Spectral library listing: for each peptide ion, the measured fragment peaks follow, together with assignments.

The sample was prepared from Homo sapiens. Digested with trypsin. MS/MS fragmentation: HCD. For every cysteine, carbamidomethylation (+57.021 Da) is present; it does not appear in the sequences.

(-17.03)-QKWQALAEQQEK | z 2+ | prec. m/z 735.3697
102.06 / 104 "Imm-E"
110.07 / 183
120.08 / 156
129.10 / 999 "y1-H2O"
130.09 / 184 "y1-NH3"
136.08 / 210
143.12 / 137
147.11 / 272 "y1"
159.09 / 470 "Imm-W"
170.06 / 183
175.12 / 150
222.12 / 164 "b2-H2O"
226.12 / 104
240.10 / 109 "internal-EQ-H2O"
240.13 / 498 "b2"
258.11 / 92 "internal-EQ"
258.14 / 197 "y2-H2O"
276.16 / 169 "y2"
279.14 / 246
298.12 / 115
311.17 / 135
315.14 / 143 "internal-WQ"
316.11 / 161
351.17 / 128
387.19 / 126 "y3-NH3"
398.22 / 99 "a3"
408.20 / 107 "b3-H2O"
426.21 / 273 "b3"
443.24 / 103 "internal-KWQ"
514.26 / 158 "y4-H2O"
515.25 / 140 "y4-NH3"
532.27 / 164 "y4"
625.30 / 110 "b5"
661.32 / 147 "y5"
732.35 / 496 "y6"
757.37 / 293
845.43 / 350 "y7"
916.47 / 452 "y8"
1027.50 / 216 "y9-NH3"
1044.53 / 176 "y9"
Confidence: 99%

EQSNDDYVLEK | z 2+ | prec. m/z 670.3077
102.06 / 363 "a1"
109.79 / 79
110.07 / 88
129.07 / 678
129.10 / 461 "y1-H2O"
130.09 / 154 "y1-NH3"
136.08 / 367 "Imm-Y"
147.08 / 170
147.11 / 504 "y1"
165.14 / 79
212.10 / 113
223.07 / 109
240.10 / 935 "b2-H2O"
241.08 / 115 "b2-NH3"
244.17 / 101
258.11 / 139 "b2"
258.15 / 402 "y2-H2O"
261.84 / 85
263.14 / 113 "internal-YV"
276.16 / 515 "y2"
310.11 / 104
327.13 / 101 "b3-H2O"
331.20 / 105
360.03 / 100
361.03 / 126
389.24 / 999 "y3"
393.26 / 81
431.08 / 86
488.31 / 415 "y4"
632.78 / 94
641.30 / 97
651.37 / 193 "y5"
654.20 / 133
713.43 / 99
766.40 / 416 "y6"
881.42 / 327 "y7"
882.44 / 160
995.48 / 184 "y8"
1082.50 / 929 "y9"
1083.52 / 601
Confidence: 99%

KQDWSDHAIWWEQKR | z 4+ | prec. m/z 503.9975
147.11 / 87
157.13 / 88
159.09 / 999 "Imm-W"
175.12 / 312 "y1"
187.09 / 70
207.62 / 68 "y3-NH3++"
221.13 / 76
240.13 / 89 "b2-NH3"
274.12 / 73 "internal-WS"
275.21 / 68
303.21 / 79 "y2"
361.20 / 83
378.22 / 135
414.25 / 62 "y3-NH3"
430.22 / 78
431.27 / 285 "y3"
435.20 / 72
440.68 / 103 "b7-NH3++"
449.19 / 195 "b7++"
471.33 / 80
476.20 / 97 "b8-NH3++"
484.71 / 137 "b8++"
493.23 / 62
493.78 / 59
521.23 / 264
542.31 / 73
560.31 / 366 "y4"
617.83 / 70
640.30 / 183
668.30 / 165
728.36 / 68 "y11++"
743.29 / 59 "b6-NH3"
746.39 / 330 "y5"
760.32 / 89 "b6"
823.30 / 70
834.50 / 64
858.46 / 103
932.47 / 241 "y6"
986.55 / 72
1045.55 / 75 "y7"
Confidence: 99%

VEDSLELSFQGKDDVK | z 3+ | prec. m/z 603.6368
120.08 / 125 "Imm-F"
129.10 / 500 "y1-H2O"
130.09 / 102 "y1-NH3"
136.08 / 459
147.11 / 324 "y1"
147.34 / 55
175.12 / 61
183.11 / 60
201.12 / 999 "a2"
203.07 / 84 "internal-DS"
207.11 / 56
215.14 / 61
229.12 / 363 "b2"
246.18 / 507 "y2"
253.00 / 65
255.02 / 75
298.14 / 275
302.43 / 61
316.16 / 96
332.91 / 85
381.18 / 102
445.19 / 169 "internal-EDSL"
452.70 / 75
568.79 / 129 "y10++"
572.01 / 86
633.32 / 154 "y11++"
661.36 / 171 "y6"
721.91 / 127
733.38 / 168 "y13++"
748.78 / 91
790.89 / 297 "y14++"
791.39 / 434 "y14++ M+1"
828.48 / 86
855.41 / 246 "y15++"
884.99 / 108
936.49 / 147 "y8"
992.44 / 101
1023.51 / 583 "y9"
1136.61 / 243 "y10"
1335.60 / 130
Confidence: 99%

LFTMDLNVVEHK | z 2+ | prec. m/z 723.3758
110.07 / 69 "Imm-H"
120.08 / 530 "Imm-F"
129.10 / 66 "y1-H2O"
147.11 / 99 "y1"
157.10 / 113
205.10 / 119 "internal-TM-CO"
233.10 / 65 "internal-TM"
233.16 / 999 "a2"
249.10 / 55 "internal-EH-H2O"
249.12 / 96 "internal-FT"
261.16 / 579 "b2"
266.16 / 186 "y2-H2O"
267.11 / 52 "internal-EH"
284.17 / 320 "y2"
344.20 / 185 "b3-H2O"
348.12 / 156 "internal-TMD"
362.21 / 403 "b3"
366.18 / 56 "internal-VEH"
395.20 / 160 "y3-H2O"
399.24 / 69
413.21 / 229 "y3"
475.24 / 51 "b4-H2O"
512.28 / 305 "y4"
584.30 / 50 "y10-H2O++"
590.26 / 81 "b5-H2O"
593.30 / 168 "y10++"
608.27 / 56 "b5"
611.35 / 112 "y5"
653.29 / 96
666.83 / 50 "y11++"
703.35 / 51 "b6-H2O"
714.37 / 52 "precursor-H2O++"
714.88 / 107
725.39 / 288 "y6"
752.36 / 69
838.48 / 325 "y7"
880.41 / 58
953.51 / 487 "y8"
1084.55 / 319 "y9"
1185.59 / 587 "y10"
Confidence: 99%